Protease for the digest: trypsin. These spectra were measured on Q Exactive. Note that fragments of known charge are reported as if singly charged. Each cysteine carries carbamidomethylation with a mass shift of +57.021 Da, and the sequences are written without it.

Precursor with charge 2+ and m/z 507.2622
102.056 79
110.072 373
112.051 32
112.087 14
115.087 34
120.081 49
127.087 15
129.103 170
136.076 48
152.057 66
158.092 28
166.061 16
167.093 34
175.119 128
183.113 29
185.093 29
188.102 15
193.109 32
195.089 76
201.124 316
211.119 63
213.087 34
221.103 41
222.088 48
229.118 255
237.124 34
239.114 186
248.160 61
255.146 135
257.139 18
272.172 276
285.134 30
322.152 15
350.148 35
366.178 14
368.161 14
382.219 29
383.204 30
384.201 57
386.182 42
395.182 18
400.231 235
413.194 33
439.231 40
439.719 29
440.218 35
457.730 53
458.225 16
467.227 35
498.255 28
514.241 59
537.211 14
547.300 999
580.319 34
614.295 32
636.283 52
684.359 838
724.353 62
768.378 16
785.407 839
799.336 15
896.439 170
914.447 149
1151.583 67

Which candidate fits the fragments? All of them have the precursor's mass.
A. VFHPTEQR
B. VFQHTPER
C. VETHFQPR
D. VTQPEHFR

Candidate C, VETHFQPR.

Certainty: 99%
Peak assignments: y1 +R (175.119), y2 +P (272.172), y3 +Q (400.231), y4 +F (547.300), y5 +H (684.359), y6 +T (785.407), y7 +E (914.447), y7(2+) (457.730), b2 +VE (229.118), b4 +TH (467.227), b5 +F (614.295), y1-17 (158.092), y2-17 (255.146), y3-18 (382.219), y3-17 (383.204), y6-17 (768.378), y6-18(2+) (384.201), y7-18 (896.439), a2 (201.124), a4 (439.231), precursor-18(2+) (498.255), internal-TH-28 (211.119), internal-TH-18 (221.103), internal-TH (239.114), internal-HF-28 (257.139), internal-HF (285.134), internal-THF (386.182), internal-HFQ (413.194), internal-THFQ (514.241), immonium E (102.056), immonium H (110.072), immonium R-17 (112.087), immonium F (120.081)